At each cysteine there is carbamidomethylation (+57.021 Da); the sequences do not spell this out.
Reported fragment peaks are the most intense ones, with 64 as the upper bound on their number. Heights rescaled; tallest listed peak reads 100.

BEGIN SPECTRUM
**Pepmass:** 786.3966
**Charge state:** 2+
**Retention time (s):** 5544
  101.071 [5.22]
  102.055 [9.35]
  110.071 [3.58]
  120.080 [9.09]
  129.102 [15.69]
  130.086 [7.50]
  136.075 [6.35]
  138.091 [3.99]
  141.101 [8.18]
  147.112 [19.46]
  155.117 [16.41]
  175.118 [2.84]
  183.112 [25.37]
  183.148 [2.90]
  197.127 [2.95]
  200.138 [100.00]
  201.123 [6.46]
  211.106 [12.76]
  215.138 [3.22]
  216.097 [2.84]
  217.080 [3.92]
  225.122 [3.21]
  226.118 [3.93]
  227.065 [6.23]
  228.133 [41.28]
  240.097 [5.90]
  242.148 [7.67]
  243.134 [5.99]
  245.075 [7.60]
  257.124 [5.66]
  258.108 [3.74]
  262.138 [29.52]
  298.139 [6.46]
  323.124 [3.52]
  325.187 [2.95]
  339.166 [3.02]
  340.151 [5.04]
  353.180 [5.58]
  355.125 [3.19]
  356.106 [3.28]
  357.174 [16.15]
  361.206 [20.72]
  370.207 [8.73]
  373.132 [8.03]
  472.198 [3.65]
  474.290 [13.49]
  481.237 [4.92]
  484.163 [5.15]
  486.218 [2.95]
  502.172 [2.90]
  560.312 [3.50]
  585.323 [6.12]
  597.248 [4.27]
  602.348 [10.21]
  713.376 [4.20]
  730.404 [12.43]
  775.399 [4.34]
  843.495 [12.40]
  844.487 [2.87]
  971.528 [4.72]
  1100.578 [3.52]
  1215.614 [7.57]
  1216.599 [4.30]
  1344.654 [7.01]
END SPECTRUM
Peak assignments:
m/z 101.071: imm Q
m/z 102.055: imm E
m/z 129.102: y1-H2O
m/z 130.086: y1-NH3
m/z 147.112: y1
m/z 200.138: a2
m/z 211.106: b2-NH3
m/z 215.138: LE-CO internal
m/z 217.080: ED-CO internal
m/z 225.122: LE-H2O internal
m/z 227.065: ED-H2O internal
m/z 228.133: b2
m/z 240.097: EQ-H2O internal
m/z 242.148: QL internal
m/z 243.134: LE internal
m/z 245.075: ED internal
m/z 257.124: QQ internal
m/z 258.108: EQ internal
m/z 262.138: y2
m/z 339.166: b3-H2O
m/z 340.151: b3-NH3
m/z 355.125: DEQ-H2O internal
m/z 357.174: b3
m/z 361.206: y3
m/z 370.207: QLQ internal
m/z 373.132: DEQ internal
m/z 472.198: b4
m/z 474.290: y4
m/z 486.218: DEQL internal
m/z 502.172: EDEQ internal
m/z 585.323: y5-NH3
m/z 602.348: y5
m/z 713.376: y6-NH3
m/z 730.404: y6
m/z 843.495: y7
m/z 1100.578: y9
m/z 1215.614: y10
m/z 1344.654: y11
Ranking:
- NLEDEQLQQIVDK - 99%
Modified residues: none | Calculated monoisotopic mass: 1570.7839 Da | Share of listed intensity explained: 75% | Measured neutral mass: 1570.779 Da | Residues whose order the peaks leave open: N1-L2, E5-Q6

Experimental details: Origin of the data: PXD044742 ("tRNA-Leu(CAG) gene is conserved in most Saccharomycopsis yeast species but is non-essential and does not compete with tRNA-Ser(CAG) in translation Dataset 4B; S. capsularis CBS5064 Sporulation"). Organism(s): Saccharomycopsis capsularis. The sample: strain: CBS 5064; material: cells; treatment: sporulation conditions; medium: YM agar; time: 24 days at 25 °C. Digestion was done with trypsin. Acquired on Q Exactive with HCD.